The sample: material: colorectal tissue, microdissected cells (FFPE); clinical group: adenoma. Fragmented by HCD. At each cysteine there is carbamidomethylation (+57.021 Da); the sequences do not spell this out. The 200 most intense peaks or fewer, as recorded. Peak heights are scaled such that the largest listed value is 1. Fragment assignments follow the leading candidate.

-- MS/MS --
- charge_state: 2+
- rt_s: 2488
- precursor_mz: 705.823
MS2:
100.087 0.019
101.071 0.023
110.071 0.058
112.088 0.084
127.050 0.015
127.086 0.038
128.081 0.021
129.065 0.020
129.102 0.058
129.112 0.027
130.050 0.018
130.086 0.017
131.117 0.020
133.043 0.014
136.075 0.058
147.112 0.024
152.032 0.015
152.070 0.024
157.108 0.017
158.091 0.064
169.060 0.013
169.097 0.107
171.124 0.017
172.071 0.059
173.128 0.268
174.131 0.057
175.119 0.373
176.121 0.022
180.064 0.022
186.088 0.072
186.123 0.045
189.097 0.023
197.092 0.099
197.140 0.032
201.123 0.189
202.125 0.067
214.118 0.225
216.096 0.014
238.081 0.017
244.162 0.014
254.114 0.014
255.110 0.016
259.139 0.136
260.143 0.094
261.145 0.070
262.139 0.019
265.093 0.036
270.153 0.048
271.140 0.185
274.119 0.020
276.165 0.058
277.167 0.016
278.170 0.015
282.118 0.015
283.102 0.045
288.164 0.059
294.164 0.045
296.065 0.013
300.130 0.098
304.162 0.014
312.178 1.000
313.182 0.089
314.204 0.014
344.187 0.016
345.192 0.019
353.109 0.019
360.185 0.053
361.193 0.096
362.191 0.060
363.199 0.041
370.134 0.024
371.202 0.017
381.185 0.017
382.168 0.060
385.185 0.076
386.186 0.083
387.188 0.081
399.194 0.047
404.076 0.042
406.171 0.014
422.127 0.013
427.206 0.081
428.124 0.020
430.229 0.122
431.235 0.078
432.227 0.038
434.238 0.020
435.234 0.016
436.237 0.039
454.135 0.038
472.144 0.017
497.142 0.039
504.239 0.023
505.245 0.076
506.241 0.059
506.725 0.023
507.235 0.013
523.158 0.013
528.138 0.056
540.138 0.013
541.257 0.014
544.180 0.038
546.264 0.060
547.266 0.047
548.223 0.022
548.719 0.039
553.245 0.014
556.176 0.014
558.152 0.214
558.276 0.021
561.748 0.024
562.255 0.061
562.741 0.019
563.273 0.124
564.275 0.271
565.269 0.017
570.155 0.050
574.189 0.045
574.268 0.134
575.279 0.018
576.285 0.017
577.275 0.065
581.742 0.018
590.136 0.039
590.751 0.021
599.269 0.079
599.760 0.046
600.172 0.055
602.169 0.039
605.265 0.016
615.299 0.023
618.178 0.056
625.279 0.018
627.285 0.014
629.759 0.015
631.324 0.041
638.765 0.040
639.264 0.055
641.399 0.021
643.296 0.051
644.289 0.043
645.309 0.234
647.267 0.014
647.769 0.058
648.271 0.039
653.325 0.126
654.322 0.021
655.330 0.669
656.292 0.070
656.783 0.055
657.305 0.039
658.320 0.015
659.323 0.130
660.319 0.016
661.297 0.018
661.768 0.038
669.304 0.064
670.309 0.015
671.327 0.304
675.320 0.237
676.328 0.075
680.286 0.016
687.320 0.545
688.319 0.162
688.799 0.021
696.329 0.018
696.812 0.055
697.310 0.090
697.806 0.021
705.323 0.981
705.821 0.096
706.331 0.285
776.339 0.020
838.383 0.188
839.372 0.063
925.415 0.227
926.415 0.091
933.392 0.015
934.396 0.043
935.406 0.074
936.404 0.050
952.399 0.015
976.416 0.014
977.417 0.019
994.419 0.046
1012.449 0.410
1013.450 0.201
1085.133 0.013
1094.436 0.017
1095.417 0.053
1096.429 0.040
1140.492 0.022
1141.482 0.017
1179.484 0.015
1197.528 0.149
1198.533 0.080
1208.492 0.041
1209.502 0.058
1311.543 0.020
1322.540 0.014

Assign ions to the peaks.
mz,ion
175.119,y_1 +R
312.178,y_2 +H
427.206,y_3 +D
574.268,y_4 +F
675.320,y_5 +T
838.383,y_6 +Y
925.415,y_7 +S
1012.449,y_8 +S
506.725,y_8 2+
1197.528,y_10 +GQ
599.269,y_10 2+
656.292,y_11 2+ +N
214.118,b_2 +VN
271.140,b_3 +G
399.194,b_4 +Q
157.108,y_1-H2O
158.091,y_1-NH3
294.164,y_2-H2O
657.305,y_5-H2O
561.748,y_9-H2O 2+
590.751,y_10-NH3 2+
197.092,b_2-NH3
254.114,b_3-NH3
381.185,b_4-H2O
382.168,b_4-NH3
186.123,a_2
371.202,a_4
696.812,prec-H2O 2+
697.310,prec-NH3 2+
705.821,prec 2+
300.130,internal-NGQ
101.071,imm Q
110.071,imm H
112.088,imm R-NH3
129.112,imm R
136.075,imm Y
176.121,y_1 M+1
313.182,y_2 M+1
676.328,y_5 M+1
697.806,prec-NH3 2+ M+1
926.415,y_7 M+1
1013.450,y_8 M+1
1198.533,y_10 M+1

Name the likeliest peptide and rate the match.
- VNGQSSYTFDHR (99%)

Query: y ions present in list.
y1, y2, y3, y4, y5, y6, y7, y8, y10 and y11.